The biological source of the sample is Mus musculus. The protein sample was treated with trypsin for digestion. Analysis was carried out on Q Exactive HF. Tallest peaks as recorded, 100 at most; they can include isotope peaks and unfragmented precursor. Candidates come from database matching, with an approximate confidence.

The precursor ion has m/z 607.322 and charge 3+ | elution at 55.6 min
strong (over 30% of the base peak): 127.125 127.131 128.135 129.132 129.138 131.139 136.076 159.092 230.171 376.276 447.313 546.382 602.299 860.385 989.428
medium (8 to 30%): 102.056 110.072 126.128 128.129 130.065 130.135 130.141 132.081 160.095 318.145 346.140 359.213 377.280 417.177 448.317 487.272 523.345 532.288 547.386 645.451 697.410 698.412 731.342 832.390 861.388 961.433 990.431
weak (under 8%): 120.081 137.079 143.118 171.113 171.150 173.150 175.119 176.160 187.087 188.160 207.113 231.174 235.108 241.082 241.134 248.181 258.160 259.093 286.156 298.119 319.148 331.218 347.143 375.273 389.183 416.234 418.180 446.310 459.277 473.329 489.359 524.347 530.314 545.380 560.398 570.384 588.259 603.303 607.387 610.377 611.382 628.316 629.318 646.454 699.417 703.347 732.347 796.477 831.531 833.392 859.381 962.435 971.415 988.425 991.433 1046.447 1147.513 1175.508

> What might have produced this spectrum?
(tmt)-EGADEEEWVVAK(tmt)
Confidence in the match: 0.99

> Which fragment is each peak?
| m/z | ion |
|---|---|
| 102.056 | Imm-E |
| 126.128 | reporter ion |
| 127.125 | reporter ion |
| 127.131 | reporter ion |
| 128.129 | reporter ion |
| 128.135 | reporter ion |
| 129.132 | reporter ion |
| 129.138 | reporter ion |
| 130.135 | reporter ion |
| 130.141 | reporter ion |
| 131.139 | reporter ion |
| 143.118 | internal VA-CO |
| 159.092 | Imm-W |
| 160.095 | Imm-W M+1 |
| 171.113 | internal VA |
| 230.171 | tag ion |
| 231.174 | tag ion M+1 |
| 241.082 | internal EE-H2O |
| 258.160 | internal WV-CO |
| 259.093 | internal EE |
| 286.156 | internal WV |
| 331.218 | a1 |
| 359.213 | b1 |
| 376.276 | y1 |
| 377.280 | y1 M+1 |
| 416.234 | b2 |
| 447.313 | y2 |
| 448.317 | y2 M+1 |
| 459.277 | a3 |
| 487.272 | b3 |
| 546.382 | y3 |
| 547.386 | y3 M+1 |
| 602.299 | b4 |
| 603.303 | b4 M+1 |
| 645.451 | y4 |
| 646.454 | y4 M+1 |
| 703.347 | a5 |
| 731.342 | b5 |
| 732.347 | b5 M+1 |
| 831.531 | y5 |
| 832.390 | a6 |
| 833.392 | a6 M+1 |
| 860.385 | b6 |
| 861.388 | b6 M+1 |
| 961.433 | a7 |
| 962.435 | a7 M+1 |
| 971.415 | b7-H2O |
| 989.428 | b7 |
| 990.431 | b7 M+1 |
| 991.433 | b7 M+2 |
| 1147.513 | a8 |
| 1175.508 | b8 |

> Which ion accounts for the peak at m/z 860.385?
mz=860.385; ion=b6; description=the first 6 residues (EGADEE), charge 1+

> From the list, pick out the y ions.
y1, y2, y3, y4 and y5.

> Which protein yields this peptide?
EH domain-containing protein 4 (Ehd4, Q9EQP2), residues 435 to 446.